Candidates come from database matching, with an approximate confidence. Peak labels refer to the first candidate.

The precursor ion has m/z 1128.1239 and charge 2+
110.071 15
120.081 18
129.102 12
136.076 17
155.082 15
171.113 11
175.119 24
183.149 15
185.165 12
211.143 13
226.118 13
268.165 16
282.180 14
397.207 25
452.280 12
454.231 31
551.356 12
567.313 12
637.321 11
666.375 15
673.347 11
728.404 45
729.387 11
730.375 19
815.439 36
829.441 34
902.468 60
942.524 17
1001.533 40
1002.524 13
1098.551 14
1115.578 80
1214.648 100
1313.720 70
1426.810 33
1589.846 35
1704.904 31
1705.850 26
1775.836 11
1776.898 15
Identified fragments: 175.119 y1 +R, 728.404 y7, 815.439 y8 +S, 902.468 y9 +S, 1001.533 y10 +V, 1115.578 y11 +N, 1214.648 y12 +V, 1313.720 y13 +V, 1426.810 y14 +L, 1589.846 y15 +Y, 1704.904 y16 +D, 551.356 b6, 666.375 b7 +D, 829.441 b8 +Y, 942.524 b9 +L, 1098.551 y11-NH3, 185.165 a2, 155.082 int(GP), 171.113 int(LG), 183.149 int(PL-CO), 211.143 int(PL), 268.165 int(LGP), 282.180 int(PLA), 397.207 int(PLAD), 136.076 imm Y
Proposed sequence: VLGPLADYLVVNVSSPNTAGLR
Conf.: very high, 99%
Molecular formula: C101H167N27O31
Calculated mass: 2254.2321 Da
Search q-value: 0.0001
Source protein: Dihydroorotate dehydrogenase (quinone), mitochondrial (DHODH, Q02127)
Protein's organism: Homo sapiens
Neutral mass: 2254.233 Da

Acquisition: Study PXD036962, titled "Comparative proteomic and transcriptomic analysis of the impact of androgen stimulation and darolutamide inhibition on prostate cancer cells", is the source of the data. The sample comes from Homo sapiens. Experimental condition: strain: VCaP; material: prostate cancer cell line. The digest was prepared with trypsin. Note that the data were acquired on Q Exactive Plus with HCD fragmentation.